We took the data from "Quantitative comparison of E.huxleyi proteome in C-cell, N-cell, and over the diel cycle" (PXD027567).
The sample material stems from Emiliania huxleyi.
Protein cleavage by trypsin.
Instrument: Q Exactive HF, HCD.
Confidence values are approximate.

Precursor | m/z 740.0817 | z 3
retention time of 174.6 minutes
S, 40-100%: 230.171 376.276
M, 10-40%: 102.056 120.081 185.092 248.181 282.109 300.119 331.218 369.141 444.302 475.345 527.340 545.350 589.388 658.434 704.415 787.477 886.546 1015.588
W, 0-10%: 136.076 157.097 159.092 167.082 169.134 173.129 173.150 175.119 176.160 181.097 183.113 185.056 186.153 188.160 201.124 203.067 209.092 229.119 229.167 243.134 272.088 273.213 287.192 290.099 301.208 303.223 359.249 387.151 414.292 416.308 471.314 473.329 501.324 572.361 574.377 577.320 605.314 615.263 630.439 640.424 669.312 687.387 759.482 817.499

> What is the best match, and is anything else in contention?
[TMT6plex]-TITLEVEPSDSIDNVK[TMT6plex]
Est. probability: 99%
Also possible: none close

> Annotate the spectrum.
376.28: y1; 230.17: whole tag; 787.48: b5; 589.39: y3; 545.35: b3; 475.35: y2; 704.42: y4; 658.43: b4; 300.12: internal PSD; 331.22: b1; 444.30: b2; 185.09: internal PS; 1015.59: b7; 282.11: internal PSD-H2O; 527.34: b3-H2O; 886.55: b6; 102.06: imm. E; 157.10: internal PS-CO; 387.15: internal PSDS; 183.11: internal SI-H2O; 203.07: internal SD; 640.42: b4-H2O; 201.12: internal SI; 167.08: internal PS-H2O; 173.13: internal SI-CO; 272.09: internal SDS-H2O; 229.12: internal EV; 759.48: a5; 359.25: y1-NH3; 687.39: y4-NH3; 303.22: a1; 416.31: a2; 290.10: internal SDS; 572.36: y3-NH3; 817.50: y5; 243.13: internal LE; 185.06: internal SD-H2O; 630.44: a4; 615.26: internal PSDSID

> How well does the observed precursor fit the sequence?
m/z calculated: 740.0788. Resulting error: +3.9 ppm.

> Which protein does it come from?
Ubiquitin-like domain-containing protein (EMIHUDRAFT_374268, R1DDD3), residues 12 to 27 (other genes whose proteins hold it: 9).

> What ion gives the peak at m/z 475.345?
The m/z 475.345 peak is y2, meaning the last 2 residues (VK), charge 1+.

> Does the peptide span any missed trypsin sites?
The peptide contains none.